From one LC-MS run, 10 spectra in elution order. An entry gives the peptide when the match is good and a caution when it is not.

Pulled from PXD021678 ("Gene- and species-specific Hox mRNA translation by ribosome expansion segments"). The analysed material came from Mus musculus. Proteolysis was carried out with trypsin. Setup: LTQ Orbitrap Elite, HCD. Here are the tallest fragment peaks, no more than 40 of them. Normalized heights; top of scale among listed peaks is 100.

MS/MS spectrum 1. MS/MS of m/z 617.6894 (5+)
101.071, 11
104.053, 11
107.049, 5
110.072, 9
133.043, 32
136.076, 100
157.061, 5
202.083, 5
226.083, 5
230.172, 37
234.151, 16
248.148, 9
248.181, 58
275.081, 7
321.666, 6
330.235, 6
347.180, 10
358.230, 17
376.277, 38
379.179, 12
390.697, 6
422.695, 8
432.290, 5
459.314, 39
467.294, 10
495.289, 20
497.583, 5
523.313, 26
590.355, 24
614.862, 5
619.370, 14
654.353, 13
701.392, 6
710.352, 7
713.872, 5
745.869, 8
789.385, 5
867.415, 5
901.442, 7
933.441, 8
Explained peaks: 101.071 = imm. Q, 104.053 = imm. M, 110.072 = imm. H, 133.043 = imm. C(cam), 136.076 = imm. Y, 230.172 = whole tag, 248.148 = b2^2+, 321.666 = b3^2+, 330.235 = a1, 358.230 = b1, 379.179 = b4^2+, 422.695 = b5^2+, 467.294 = a2, 495.289 = b2, 867.415 = b6-64
Best match: (tmt)-QHM(ox)DSSTSAASSSNYC(cam)NQMMK(tmt)SR at M+2, outside chance
Observed mass: 3083.411 Da (M+2 peak)

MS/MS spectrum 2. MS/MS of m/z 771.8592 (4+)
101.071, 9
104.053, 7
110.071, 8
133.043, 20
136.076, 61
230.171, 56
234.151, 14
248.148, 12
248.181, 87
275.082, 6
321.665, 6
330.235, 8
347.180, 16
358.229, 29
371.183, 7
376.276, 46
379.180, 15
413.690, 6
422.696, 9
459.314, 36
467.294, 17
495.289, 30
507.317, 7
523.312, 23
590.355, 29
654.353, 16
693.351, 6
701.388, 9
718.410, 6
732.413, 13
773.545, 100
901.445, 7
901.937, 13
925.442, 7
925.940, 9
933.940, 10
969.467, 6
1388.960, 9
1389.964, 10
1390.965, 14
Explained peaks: 101.071 = imm. Q, 104.053 = imm. M, 110.071 = imm. H, 133.043 = imm. C(cam), 136.076 = imm. Y, 230.171 = whole tag, 248.148 = b2^2+, 321.665 = b3^2+, 330.235 = a1, 358.229 = b1, 379.180 = b4^2+, 413.690 = b5-18^2+, 422.696 = b5^2+, 467.294 = a2, 495.289 = b2, 693.351 = b4-64
Best match: (tmt)-QHM(ox)DSSTSAASSSNYC(cam)NQMMK(tmt)SR at M+2, uncertain
Observed mass: 3083.408 Da (M+2 peak)

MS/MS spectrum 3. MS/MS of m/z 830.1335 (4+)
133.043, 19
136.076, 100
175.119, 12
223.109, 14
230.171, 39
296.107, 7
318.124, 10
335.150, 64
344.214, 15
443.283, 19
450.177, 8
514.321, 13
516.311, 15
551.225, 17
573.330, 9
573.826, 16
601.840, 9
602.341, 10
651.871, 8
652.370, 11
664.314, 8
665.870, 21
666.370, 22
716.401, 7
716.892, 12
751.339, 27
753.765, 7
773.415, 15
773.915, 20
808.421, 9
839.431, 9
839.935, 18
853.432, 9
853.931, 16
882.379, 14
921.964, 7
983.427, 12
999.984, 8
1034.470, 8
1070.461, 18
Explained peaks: 133.043 = imm. C(cam), 136.076 = imm. Y, 175.119 = y1, 230.171 = whole tag, 318.124 = y2-17, 335.150 = y2, 344.214 = b1, 443.283 = b2, 450.177 = y3, 514.321 = b3, 516.311 = b5^2+, 551.225 = y4, 573.330 = b6^2+, 601.840 = b7^2+, 602.341 = b7^2+ M+1, 664.314 = y5, 665.870 = b8^2+, 666.370 = b8^2+ M+1, 751.339 = y6, 773.415 = b10^2+, 773.915 = b10^2+ M+1, 853.432 = b11^2+, 853.931 = b11^2+ M+1, 882.379 = y7, 983.427 = y8, 1070.461 = y9
Best match: (tmt)-NVAC(cam)K(tmt)NGQTNC(cam)YQ(deam)SYSTMSITDC(cam)R, outside chance / (tmt)-NVAC(cam)K(tmt)NGQTNC(cam)YQSYSTMSITDC(cam)R at M+1, outside chance / (tmt)-NVAC(cam)K(tmt)NGQTN(deam)C(cam)YQSYSTMSITDC(cam)R, outside chance / (tmt)-NVAC(cam)K(tmt)N(deam)GQTNC(cam)YQSYSTMSITDC(cam)R, outside chance
Observed mass: 3316.505 Da

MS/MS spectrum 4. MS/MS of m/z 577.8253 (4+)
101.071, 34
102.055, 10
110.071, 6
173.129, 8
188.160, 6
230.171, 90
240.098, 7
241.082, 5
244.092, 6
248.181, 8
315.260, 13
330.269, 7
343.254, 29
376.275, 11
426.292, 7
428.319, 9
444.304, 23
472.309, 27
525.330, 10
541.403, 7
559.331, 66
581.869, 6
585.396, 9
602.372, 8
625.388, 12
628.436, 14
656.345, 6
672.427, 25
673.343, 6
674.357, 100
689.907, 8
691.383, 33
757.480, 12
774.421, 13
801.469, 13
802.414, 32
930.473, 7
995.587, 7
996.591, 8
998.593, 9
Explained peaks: 101.071 = imm. Q, 102.055 = imm. E, 230.171 = whole tag, 244.092 = internal DQ, 315.260 = a1, 343.254 = b1, 376.275 = y1, 426.292 = b2-18, 444.304 = b2, 472.309 = internal NK(tmt), 525.330 = y4^2+, 559.331 = b3, 581.869 = y5^2+, 585.396 = internal LNK(tmt), 625.388 = y6^2+, 656.345 = b4-18, 672.427 = internal SLNK(tmt), 674.357 = b4, 689.907 = y7^2+, 774.421 = a5, 802.414 = b5, 930.473 = b6
Best match: (tmt)-ITDDQQESLNK(tmt)W(ox)K(tmt), favoured
Observed mass: 2307.272 Da

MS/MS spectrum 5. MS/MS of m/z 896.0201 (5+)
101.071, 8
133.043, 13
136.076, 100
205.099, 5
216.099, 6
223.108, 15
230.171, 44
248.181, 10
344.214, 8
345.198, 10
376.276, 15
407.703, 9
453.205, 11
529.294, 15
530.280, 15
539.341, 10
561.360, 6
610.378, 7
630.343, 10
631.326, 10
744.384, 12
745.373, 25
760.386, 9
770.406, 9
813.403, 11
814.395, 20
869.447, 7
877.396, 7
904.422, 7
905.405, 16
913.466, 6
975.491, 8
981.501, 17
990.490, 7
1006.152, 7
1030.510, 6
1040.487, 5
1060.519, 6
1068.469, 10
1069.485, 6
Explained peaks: 101.071 = imm. Q, 133.043 = imm. C(cam), 136.076 = imm. Y, 216.099 = internal TN, 230.171 = whole tag, 345.198 = b1, 376.276 = y1, 530.280 = b3, 539.341 = y2, 610.378 = y3, 631.326 = b4, 745.373 = b5, 760.386 = y15^3+, 770.406 = y4, 905.405 = b6, 981.501 = y6, 1068.469 = b7
Best match: (tmt)-N(deam)GQTNC(cam)YQSYSTM(ox)SITDC(cam)RETGSSK(tmt)YPNC(cam)AYK(tmt), favoured / (tmt)-NGQTN(deam)C(cam)YQSYSTM(ox)SITDC(cam)RETGSSK(tmt)YPNC(cam)AYK(tmt), outside chance / (tmt)-NGQ(deam)TNC(cam)YQSYSTM(ox)SITDC(cam)RETGSSK(tmt)YPNC(cam)AYK(tmt), outside chance
Positional isomers that this scan does not fully resolve.
Protein's organism: Bos taurus; Observed mass: 4475.064 Da

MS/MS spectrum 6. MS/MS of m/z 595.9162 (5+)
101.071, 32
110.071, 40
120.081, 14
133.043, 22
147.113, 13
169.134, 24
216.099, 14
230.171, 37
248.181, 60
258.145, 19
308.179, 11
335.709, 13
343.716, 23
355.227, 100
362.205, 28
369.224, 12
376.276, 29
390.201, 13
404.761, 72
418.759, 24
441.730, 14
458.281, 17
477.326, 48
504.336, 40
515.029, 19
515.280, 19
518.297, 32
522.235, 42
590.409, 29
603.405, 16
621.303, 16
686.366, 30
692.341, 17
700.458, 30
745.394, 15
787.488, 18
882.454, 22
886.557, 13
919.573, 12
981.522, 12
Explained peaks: 101.071 = imm. Q, 110.071 = imm. H, 120.081 = imm. F, 133.043 = a1, 230.171 = whole tag, 308.179 = b3^2+, 376.276 = y1, 504.336 = y2, 518.297 = b2
Best match: C(cam)K(tmt)PVNTFVHESLADVQAVC(cam)SQK(tmt), uncertain
Observed mass: 2974.545 Da

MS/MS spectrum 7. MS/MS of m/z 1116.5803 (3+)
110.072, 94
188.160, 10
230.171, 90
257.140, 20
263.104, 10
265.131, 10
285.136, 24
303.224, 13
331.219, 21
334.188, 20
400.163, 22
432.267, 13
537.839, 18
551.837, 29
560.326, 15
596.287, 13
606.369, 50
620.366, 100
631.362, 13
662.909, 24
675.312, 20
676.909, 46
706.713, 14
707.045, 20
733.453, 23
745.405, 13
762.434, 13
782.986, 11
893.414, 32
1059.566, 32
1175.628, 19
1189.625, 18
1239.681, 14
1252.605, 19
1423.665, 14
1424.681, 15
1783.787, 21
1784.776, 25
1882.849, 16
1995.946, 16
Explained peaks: 110.072 = imm. H, 230.171 = whole tag, 257.140 = internal HF-28, 263.104 = internal FD, 285.136 = internal HF, 303.224 = a1, 331.219 = b1, 334.188 = internal PVH, 400.163 = internal HFD, 432.267 = b2, 551.837 = b6^2+, 560.326 = b3, 596.287 = internal PVHFD, 620.366 = b7^2+, 631.362 = b4, 675.312 = y6, 676.909 = b8^2+, 733.453 = b9^2+, 745.405 = b5, 782.986 = b10^2+, 1059.566 = b15^2+, 1189.625 = b17^2+, 1783.787 = y16, 1784.776 = y16 M+1, 1882.849 = y17, 1995.946 = y18
Best match: (tmt)-TTQANK(tmt)HIIVAC(cam)EGNPYVPVHFDASV + a sodium ion in place of a proton (+21.982 Da) (site open), probable
Protein's organism: Bos taurus; Observed mass: 3346.719 Da

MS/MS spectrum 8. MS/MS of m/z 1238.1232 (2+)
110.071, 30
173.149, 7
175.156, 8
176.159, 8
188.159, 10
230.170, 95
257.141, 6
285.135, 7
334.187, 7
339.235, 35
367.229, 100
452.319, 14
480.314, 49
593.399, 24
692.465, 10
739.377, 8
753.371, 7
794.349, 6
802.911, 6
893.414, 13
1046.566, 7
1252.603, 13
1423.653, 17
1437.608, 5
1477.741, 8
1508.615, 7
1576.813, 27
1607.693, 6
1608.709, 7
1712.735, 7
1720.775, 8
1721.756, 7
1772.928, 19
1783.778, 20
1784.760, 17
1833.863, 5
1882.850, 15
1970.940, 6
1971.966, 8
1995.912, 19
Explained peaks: 110.071 = imm. H, 230.170 = whole tag, 257.141 = internal HF-28, 285.135 = internal HF, 334.187 = internal PVH, 339.235 = a1, 367.229 = b1, 452.319 = a2, 480.314 = b2, 593.399 = b3, 692.465 = b4, 893.414 = y8, 1252.603 = y11, 1423.653 = y13, 1712.735 = y15, 1783.778 = y16, 1882.850 = y17, 1995.912 = y18
Best match: (tmt)-HIIVAC(cam)EGNPYVPVHFDASV plus a sodium ion in place of a proton (+21.982 Da), site not determined, uncertain
Observed mass: 2474.232 Da

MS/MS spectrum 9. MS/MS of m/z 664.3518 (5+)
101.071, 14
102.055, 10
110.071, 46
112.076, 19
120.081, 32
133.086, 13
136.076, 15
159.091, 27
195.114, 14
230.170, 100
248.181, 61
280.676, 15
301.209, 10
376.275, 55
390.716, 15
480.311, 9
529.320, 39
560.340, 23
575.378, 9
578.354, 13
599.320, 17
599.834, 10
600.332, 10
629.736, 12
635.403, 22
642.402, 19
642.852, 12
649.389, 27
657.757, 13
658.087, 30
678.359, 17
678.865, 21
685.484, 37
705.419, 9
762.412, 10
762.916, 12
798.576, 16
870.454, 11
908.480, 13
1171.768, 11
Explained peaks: 136.076 = imm. Y, 159.091 = imm. W, 230.170 = whole tag, 376.275 = y1, 560.340 = y2-18, 578.354 = y2, 599.320 = b8^2+, 642.852 = b9^2+, 649.389 = y3, 678.359 = b10^2+, 678.865 = b10^2+ M+1, 762.412 = b12^2+, 762.916 = b12^2+ M+1, 870.454 = b14^2+
Best match: (tmt)-YVLTGRYDSAPATDGSGTALGWTVAW(ox)K(tmt), uncertain
Observed mass: 3316.723 Da

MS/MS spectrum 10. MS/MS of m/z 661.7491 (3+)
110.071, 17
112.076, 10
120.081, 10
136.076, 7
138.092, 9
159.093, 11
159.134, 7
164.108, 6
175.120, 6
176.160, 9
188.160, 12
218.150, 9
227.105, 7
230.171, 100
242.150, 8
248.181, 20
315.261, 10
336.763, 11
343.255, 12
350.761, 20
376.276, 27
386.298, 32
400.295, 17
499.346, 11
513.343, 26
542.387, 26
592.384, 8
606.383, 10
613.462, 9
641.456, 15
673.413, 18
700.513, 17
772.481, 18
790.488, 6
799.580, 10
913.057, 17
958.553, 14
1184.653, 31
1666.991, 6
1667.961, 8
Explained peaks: 159.093 = imm. W, 230.171 = whole tag, 315.261 = a1, 343.255 = b1, 350.761 = b2^2+, 376.276 = y1, 400.295 = b3^2+, 513.343 = b5^2+, 606.383 = b6^2+, 673.413 = y4, 700.513 = b2, 772.481 = y5, 799.580 = b3, 958.553 = y6, 1184.653 = y8
Best match: (tmt)-LK(tmt)VPEWVD(-h2o)TVK(tmt), uncertain / (tmt)-LK(tmt)VPEWVDT(-h2o)VK(tmt), outside chance
Positional isomers that this scan does not fully resolve.
Protein's organism: Mus musculus; Observed mass: 1982.225 Da